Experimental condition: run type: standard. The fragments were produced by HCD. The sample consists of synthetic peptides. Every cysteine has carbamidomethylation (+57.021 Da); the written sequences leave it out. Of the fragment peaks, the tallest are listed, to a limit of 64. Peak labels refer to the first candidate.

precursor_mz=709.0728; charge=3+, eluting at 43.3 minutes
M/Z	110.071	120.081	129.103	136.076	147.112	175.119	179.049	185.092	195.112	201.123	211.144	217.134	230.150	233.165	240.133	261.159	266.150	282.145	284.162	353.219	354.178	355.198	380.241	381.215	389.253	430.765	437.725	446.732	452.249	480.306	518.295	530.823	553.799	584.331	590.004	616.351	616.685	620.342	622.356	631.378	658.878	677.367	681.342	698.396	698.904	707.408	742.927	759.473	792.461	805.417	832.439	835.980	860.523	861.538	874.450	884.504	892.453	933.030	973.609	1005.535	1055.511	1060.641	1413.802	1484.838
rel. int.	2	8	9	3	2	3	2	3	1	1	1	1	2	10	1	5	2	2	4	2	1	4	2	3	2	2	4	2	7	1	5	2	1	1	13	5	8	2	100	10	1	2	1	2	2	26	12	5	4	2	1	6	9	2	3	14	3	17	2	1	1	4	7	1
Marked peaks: 175.119 = y1 +R | 389.253 = y3 +TL | 518.295 = y4 +E | 631.378 = y5 +I | 759.473 = y6 +K | 380.241 = y6^2+ | 860.523 = y7 +T | 430.765 = y7^2+ | 973.609 = y8 +L | 1060.641 = y9 +S | 530.823 = y9^2+ | 658.878 = y12^2+ +AGQ | 1413.802 = y13 +P | 707.408 = y13^2+ | 1484.838 = y14 +A | 742.927 = y14^2+ | 792.461 = y15^2+ +V | 835.980 = y16^2+ +S | 884.504 = y17^2+ +P | 590.004 = y17^3+ | 933.030 = y18^2+ +P | 622.356 = y18^3+ | 261.159 = b2 +FL | 233.165 = a2 | 185.092 = internal PS | 195.112 = internal PP | 201.123 = internal SL | 211.144 = internal LP | 230.150 = internal TK | 240.133 = internal APA | 266.150 = internal PSV-18 | 282.145 = internal PPS | 284.162 = internal PSV | 354.178 = internal PAGQ | 355.198 = internal PSVA | 381.215 = internal PPSV | 452.249 = internal PPSVA | 120.081 = immonium F
What it could be:
1. FLPPSVAPAGQSLTKIETLR: secure, 99%
Chemical formula: C97H161N25O28
Mass error: +1.1 ppm
Order taken from the database: F1-L2, A9-Q11, T18-L19